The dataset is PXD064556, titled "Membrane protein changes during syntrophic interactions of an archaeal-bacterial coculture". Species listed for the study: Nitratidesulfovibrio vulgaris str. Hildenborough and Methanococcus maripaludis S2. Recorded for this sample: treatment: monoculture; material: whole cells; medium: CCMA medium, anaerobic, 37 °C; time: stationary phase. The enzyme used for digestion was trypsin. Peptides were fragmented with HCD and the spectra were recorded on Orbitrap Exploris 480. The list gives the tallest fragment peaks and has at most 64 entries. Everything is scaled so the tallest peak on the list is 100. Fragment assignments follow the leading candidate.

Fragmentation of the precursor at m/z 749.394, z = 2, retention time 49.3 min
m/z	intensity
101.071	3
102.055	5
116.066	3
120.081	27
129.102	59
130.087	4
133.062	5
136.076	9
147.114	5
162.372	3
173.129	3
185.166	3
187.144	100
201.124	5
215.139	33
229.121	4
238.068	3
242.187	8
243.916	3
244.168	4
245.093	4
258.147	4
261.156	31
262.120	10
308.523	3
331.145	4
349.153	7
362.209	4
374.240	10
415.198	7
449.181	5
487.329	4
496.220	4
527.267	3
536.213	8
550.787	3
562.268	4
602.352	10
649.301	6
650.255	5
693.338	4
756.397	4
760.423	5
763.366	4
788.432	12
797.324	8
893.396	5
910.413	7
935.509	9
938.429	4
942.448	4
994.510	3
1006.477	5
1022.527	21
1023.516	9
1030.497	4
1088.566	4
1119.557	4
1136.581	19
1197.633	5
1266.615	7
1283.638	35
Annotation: 120.081 = Imm-F, 133.062 = y1, 187.144 = a2, 201.124 = DI-CO internal, 215.139 = b2, 229.121 = DI internal, 242.187 = IK internal, 261.156 = y2, 262.120 = FN internal, 349.153 = FNS internal, 362.209 = b3, 374.240 = y3, 415.198 = WDI internal, 449.181 = FWD internal, 487.329 = y4, 496.220 = FNSF internal, 536.213 = SFWD internal, 562.268 = FWDI internal, 602.352 = y5, 788.432 = y6, 935.509 = y7, 1022.527 = y8, 1119.557 = y9-NH3, 1136.581 = y9, 1266.615 = y10-NH3, 1283.638 = y10
Top candidate: TIFNSFWDIIKN (50%) / TLFNSFWDIIKN (50%)
I/L variants: identical fragment masses.